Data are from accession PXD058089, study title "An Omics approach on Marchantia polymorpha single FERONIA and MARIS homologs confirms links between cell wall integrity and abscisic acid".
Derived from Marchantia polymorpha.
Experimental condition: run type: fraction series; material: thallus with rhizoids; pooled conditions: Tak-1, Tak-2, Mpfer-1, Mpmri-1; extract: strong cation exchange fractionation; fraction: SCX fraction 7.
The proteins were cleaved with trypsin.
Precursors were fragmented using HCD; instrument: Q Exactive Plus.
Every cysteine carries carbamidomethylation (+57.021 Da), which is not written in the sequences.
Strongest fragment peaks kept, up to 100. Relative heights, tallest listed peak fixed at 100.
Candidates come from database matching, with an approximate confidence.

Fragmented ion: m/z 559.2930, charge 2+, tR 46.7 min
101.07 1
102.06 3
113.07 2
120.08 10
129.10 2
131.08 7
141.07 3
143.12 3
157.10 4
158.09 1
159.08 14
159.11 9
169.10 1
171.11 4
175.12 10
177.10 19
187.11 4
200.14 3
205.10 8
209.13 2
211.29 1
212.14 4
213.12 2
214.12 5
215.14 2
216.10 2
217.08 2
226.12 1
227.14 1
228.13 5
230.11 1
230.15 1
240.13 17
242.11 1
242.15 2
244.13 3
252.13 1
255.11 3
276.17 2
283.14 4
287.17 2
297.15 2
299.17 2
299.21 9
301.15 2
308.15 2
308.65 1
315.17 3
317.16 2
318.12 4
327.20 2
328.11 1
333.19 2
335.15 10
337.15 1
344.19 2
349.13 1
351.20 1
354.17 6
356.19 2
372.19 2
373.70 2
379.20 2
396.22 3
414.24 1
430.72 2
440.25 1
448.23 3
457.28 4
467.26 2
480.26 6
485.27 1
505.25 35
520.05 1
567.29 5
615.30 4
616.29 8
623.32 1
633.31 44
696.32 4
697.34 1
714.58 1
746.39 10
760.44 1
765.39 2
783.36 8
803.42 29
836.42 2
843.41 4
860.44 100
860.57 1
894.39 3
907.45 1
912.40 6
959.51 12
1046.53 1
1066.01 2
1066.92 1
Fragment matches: 175.12 [y(1)] | 335.15 [y(2)] | 448.23 [y(3)] | 505.25 [y(4)] | 633.31 [y(5)] | 317.16 [y(5)++] | 746.39 [y(6)] | 373.70 [y(6)++] | 803.42 [y(7)] | 860.44 [y(8)] | 430.72 [y(8)++] | 959.51 [y(9)] | 480.26 [y(9)++] | 1046.53 [y(10)] | 159.08 [b(2)] | 315.17 [b(4)] | 372.19 [b(5)] | 485.27 [b(6)] | 158.09 [y(1)-NH3] | 318.12 [y(2)-NH3] | 616.29 [y(5)-NH3] | 308.65 [y(5)-NH3++] | 843.41 [y(8)-NH3] | 141.07 [b(2)-H2O] | 240.13 [b(3)-H2O] | 297.15 [b(4)-H2O] | 354.17 [b(5)-H2O] | 467.26 [b(6)-H2O] | 131.08 [a(2)] | 230.15 [a(3)] | 287.17 [a(4)] | 344.19 [a(5)] | 457.28 [a(6)] | 129.10 [int. VG-CO] | 143.12 [int. GI-CO] | 157.10 [int. VG] | 159.11 [int. SV-CO] | 169.10 [int. SV-H2O] | 171.11 [int. GI] | 187.11 [int. SV] | 214.12 [int. VGG] | 226.12 [int. SVG-H2O] | 228.13 [int. GGI] | 242.15 [int. IQ] | 244.13 [int. SVG] | 299.17 [int. GIQ] | 301.15 [int. SVGG] | 327.20 [int. VGGI] | 356.19 [int. GGIQ] | 101.07 [immonium Q]
Leading candidate: ASVGGIQGICR, 0.99
Modified residues: only the fixed ones | Chemical formula: C45H80N16O15S | Mass error: +0.4 ppm | Intensity explained: 74% | Order not fixed by the main ion series: none